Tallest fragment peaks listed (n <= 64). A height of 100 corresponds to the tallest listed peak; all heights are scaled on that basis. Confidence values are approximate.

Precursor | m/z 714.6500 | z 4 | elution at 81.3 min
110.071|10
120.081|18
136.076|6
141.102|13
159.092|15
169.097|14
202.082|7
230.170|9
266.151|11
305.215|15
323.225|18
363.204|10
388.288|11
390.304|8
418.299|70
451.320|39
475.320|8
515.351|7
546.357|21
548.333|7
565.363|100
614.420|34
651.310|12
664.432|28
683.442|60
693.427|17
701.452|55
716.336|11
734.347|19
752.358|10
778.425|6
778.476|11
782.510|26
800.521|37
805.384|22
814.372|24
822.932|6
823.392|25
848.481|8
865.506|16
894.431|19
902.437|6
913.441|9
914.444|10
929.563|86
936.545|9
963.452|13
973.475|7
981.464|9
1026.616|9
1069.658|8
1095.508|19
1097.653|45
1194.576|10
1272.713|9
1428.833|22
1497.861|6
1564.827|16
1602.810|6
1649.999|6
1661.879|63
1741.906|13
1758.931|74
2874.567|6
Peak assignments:
- 451.32: y1 +K(+304.21)
- 565.36: y2 +N
- 664.43: y3 +V
- 778.48: y4 +N
- 865.51: y5 +S
- 936.55: y6 +A
- 1564.83: y14
- 1661.88: y15 +P
- 1758.93: y16 +P
- 418.30: b1 +(+304.21)-L
- 515.35: b2 +P
- 614.42: b3 +V
- 701.45: b4 +S
- 800.52: b5 +V
- 929.56: b6 +E
- 1026.62: b7 +P
- 1097.65: b8 +A
- 548.33: y2-NH3
- 848.48: y5-NH3
- 822.93: y15-NH3^2+
- 1741.91: y16-NH3
- 683.44: b4-H2O
- 782.51: b5-H2O
- 390.30: a1
- 1069.66: a8
- 141.10: internal-PA-CO
- 169.10: internal-PA
- 202.08: internal-SN
- 266.15: internal-PAP
- 363.20: internal-PAPP
- 305.22: cleaved tag
Peptide call: (+304.21)-LPVSVEPAPPPAGGSSTAASNVNK(+304.21) - very high, 99%
Modified residues: a TMTpro tag on the N-terminus and a TMTpro tag on K24 | Matched intensity: 68% | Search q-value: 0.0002 | Order not shown by the fragments: P11-A18

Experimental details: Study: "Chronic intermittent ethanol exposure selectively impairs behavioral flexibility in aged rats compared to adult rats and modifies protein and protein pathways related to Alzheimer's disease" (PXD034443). Species sampled: Rattus norvegicus. Conditions of this sample: material: hippocampus; time: young adult (8 weeks old at start); tmt mix: ethanol gavage and water gavage rats; fraction: 7. Proteolytic enzyme: trypsin. The measurements were made on Q Exactive HF.